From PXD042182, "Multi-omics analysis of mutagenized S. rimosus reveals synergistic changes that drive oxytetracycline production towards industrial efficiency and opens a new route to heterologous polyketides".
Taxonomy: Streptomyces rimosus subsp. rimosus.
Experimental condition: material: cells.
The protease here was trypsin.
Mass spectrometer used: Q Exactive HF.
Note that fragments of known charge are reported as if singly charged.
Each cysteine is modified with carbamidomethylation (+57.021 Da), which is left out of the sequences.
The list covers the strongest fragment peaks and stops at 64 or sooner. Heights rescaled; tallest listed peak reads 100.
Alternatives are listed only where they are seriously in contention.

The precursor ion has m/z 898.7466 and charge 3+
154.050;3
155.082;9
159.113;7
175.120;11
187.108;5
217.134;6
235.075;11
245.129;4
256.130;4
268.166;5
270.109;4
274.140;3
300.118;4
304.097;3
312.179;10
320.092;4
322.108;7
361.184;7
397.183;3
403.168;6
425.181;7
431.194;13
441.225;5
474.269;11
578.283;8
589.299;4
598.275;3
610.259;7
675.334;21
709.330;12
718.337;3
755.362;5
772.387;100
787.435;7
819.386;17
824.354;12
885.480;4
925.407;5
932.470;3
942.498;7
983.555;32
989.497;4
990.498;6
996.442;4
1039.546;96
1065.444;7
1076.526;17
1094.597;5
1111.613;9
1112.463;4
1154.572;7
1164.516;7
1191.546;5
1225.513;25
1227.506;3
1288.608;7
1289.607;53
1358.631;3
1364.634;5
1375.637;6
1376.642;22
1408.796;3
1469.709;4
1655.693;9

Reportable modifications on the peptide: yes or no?
Nope.

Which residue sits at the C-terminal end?
R, that is, arginine.

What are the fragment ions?
175.120	y(1)
312.179	y(2)
441.225	y(3)
578.283	y(4)
675.334	y(5)
772.387	y(6)
885.480	y(7)
942.498	y(8)
1039.546	y(9)
1154.572	y(10)
425.181	b(4)
610.259	b(7)
709.330	b(8)
824.354	b(9)
925.407	b(10)
996.442	b(11)
1225.513	b(13)
1655.693	b(17)
755.362	y(6)-NH3
397.183	a(4)
155.082	int. PG
217.134	int. PF-CO
245.129	int. PF
268.166	int. PGL
270.109	int. DPG
431.194	int. PFAD
598.275	int. PPHEH

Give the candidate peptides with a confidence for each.
DTAHGGAVDTADNPFADPGLPPHEHR, firm

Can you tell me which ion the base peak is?
m/z 772.387 is identified as y(6), representing the last 6 residues (PPHEHR), charge 1+.

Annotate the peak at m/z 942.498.
For m/z 942.498, the assignment is y(8): the last 8 residues (GLPPHEHR), charge 1+.

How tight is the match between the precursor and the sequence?
Error in ppm: -1.4 (calculated m/z 898.7479).

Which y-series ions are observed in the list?
y1, y2, y3, y4, y5, y6, y7, y8, y9 and y10.